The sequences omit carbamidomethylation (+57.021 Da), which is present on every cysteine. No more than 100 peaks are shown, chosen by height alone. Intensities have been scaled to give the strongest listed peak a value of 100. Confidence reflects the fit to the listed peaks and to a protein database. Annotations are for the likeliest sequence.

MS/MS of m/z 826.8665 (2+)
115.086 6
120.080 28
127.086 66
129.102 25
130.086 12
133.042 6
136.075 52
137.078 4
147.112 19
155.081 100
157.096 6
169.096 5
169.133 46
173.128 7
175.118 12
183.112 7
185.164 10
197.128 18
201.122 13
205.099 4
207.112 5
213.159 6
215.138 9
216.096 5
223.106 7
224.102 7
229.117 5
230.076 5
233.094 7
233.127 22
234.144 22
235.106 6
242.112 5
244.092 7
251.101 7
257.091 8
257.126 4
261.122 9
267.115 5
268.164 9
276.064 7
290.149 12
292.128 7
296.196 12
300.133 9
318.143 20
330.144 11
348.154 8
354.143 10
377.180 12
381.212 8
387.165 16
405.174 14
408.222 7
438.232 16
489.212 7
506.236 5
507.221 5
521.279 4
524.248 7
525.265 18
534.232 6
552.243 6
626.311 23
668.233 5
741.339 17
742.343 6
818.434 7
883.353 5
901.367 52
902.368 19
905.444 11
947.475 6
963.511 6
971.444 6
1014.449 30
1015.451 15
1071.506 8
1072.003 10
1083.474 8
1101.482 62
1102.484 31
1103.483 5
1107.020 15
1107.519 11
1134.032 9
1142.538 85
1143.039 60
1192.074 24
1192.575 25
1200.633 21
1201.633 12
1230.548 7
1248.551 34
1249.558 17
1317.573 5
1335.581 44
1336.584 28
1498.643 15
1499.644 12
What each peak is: b2 (155.081), a2 (127.086), y10 (1101.482), y8 (901.367), Imm-Y (136.075), y12 (1335.581), y11 (1248.551), y10 isotope (1102.484), y9 (1014.449), Imm-F (120.080), y12 isotope (1336.584), y1-H2O (129.102), y6 (626.311), internal PY-CO (233.127), y2 (234.144), b3 (318.143), y1 (147.112), y8 isotope (902.368), y5 (525.265), y7 (741.339), y11 isotope (1249.558), y4 (438.232), b4-H2O (387.165), y13 (1498.643), y9 isotope (1015.451), b4 (405.174), internal SI (201.122), y1-NH3 (130.086), a4 (377.180), y13 isotope (1499.644), a3 (290.149), internal PYS-H2O (330.144), b3-H2O (300.133), internal PY (261.122), y10-H2O (1083.474), internal PYS (348.154), y3 (381.212), a5 (524.248), internal YS (251.101), internal SI-H2O (183.112), internal SGF (292.128), internal CD (276.064), internal SI-CO (173.128), y11-H2O (1230.548), internal YS-CO (223.106), y7 isotope (742.343), b5 (552.243), b5-H2O (534.232), internal SF (235.106), Imm-C(cam) (133.042), y12-H2O (1317.573), internal SF-CO (207.112), y8-H2O (883.353), y10 2nd isotope (1103.483), Imm-Y isotope (137.078)
Ranked matches:
1. GPYSFSICDTSGFSK | 99%
Modified residues: only the fixed ones | Calculated mass: 1651.7188 Da | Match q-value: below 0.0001 | Precursor neutral mass: 1651.718 Da | Residues whose order the peaks leave open: G1-P2

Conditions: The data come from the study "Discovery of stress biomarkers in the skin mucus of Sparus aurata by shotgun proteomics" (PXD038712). Biological source: Sparus aurata. Recorded for this sample: material: skin mucus; treatment: hypoxia. Peptides were produced with trypsin as the protease. The data come from Q Exactive.